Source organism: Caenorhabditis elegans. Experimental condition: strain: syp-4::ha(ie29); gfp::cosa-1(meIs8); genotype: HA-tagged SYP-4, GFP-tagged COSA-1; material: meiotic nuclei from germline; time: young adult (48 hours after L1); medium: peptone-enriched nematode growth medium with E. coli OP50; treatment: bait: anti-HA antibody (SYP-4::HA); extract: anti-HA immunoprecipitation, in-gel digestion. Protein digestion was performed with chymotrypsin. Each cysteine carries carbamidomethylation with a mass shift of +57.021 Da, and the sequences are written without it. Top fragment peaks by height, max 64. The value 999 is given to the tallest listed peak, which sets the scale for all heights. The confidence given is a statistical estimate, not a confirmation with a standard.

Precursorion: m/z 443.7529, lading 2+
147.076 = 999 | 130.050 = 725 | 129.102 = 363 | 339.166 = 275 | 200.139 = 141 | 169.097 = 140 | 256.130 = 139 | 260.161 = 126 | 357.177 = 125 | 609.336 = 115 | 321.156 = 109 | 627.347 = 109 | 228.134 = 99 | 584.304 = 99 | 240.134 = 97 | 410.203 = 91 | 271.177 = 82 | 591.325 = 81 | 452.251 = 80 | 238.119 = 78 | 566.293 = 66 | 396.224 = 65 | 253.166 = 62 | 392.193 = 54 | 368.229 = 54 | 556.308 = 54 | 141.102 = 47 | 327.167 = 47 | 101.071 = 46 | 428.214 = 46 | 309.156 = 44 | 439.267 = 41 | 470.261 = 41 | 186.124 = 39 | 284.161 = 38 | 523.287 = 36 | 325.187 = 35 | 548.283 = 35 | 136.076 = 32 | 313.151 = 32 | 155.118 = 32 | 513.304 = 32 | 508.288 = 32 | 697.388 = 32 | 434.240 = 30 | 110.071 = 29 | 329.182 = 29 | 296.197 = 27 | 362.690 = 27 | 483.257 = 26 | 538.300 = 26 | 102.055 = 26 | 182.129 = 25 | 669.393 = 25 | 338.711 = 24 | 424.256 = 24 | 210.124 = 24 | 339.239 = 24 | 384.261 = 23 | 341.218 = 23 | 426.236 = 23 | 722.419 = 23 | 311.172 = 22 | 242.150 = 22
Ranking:
1) AKAPASTIQ - probable, 95%
Elemental formula: C38H67N11O13 | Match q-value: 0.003 | Protein's organism: Caenorhabditis elegans | Measured neutral mass: 885.491 Da | Specificity: one end was not made by the enzyme
Explained peaks: imm. Q = 101.071, y(1)-NH3 = 130.050, AP-CO internal = 141.102, y(1) = 147.076, AP internal = 169.097, b(2)-H2O = 182.129, b(2) = 200.139, PAS-H2O internal = 238.119, APA internal = 240.134, y(2)-H2O = 242.150, b(3)-H2O = 253.166, PAS internal = 256.130, y(2) = 260.161, b(3) = 271.177, APAS internal = 327.167, PAST internal = 357.177, b(4) = 368.229, b(5) = 439.267, PASTI internal = 470.261, b(6)-H2O = 508.288, b(7)-H2O = 609.336, b(7) = 627.347, b(8)-H2O = 722.419